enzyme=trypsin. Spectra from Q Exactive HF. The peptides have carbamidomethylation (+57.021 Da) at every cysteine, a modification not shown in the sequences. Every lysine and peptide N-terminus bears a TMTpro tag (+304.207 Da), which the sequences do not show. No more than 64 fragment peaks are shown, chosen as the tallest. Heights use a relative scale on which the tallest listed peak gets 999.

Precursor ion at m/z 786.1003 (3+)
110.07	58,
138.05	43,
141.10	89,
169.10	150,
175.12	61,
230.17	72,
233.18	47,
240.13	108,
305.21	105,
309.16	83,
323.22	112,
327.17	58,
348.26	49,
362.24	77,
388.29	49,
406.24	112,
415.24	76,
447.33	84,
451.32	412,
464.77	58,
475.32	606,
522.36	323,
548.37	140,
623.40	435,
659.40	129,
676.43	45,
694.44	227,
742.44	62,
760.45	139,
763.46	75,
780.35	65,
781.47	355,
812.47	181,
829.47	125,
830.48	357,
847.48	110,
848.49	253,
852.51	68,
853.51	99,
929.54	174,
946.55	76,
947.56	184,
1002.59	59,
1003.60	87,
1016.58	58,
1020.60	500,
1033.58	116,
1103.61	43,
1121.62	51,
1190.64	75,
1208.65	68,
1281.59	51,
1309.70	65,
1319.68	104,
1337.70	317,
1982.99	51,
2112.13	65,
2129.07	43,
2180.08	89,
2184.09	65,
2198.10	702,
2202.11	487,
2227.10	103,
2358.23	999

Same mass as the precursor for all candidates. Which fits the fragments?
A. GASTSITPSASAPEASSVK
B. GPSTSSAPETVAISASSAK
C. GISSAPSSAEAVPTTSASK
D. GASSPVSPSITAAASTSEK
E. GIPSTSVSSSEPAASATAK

Which one? E, GIPSTSVSSSEPAASATAK.

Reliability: 0.99
Assigned peaks: internal-PAA = 240.13, intact tag = 305.21, internal-PAAS = 327.17, b1 = 362.24, a2 = 447.33, y1 = 451.32, b2 = 475.32, y2 = 522.36, y3 = 623.40, b4 = 659.40, y4-18 = 676.43, y4 = 694.44, b5-18 = 742.44, b5 = 760.45, y5-18 = 763.46, y5 = 781.47, b6-18 = 829.47, b6 = 847.48, y6 = 852.51, b7 = 946.55, y8-18 = 1002.59, y8 = 1020.60, b8 = 1033.58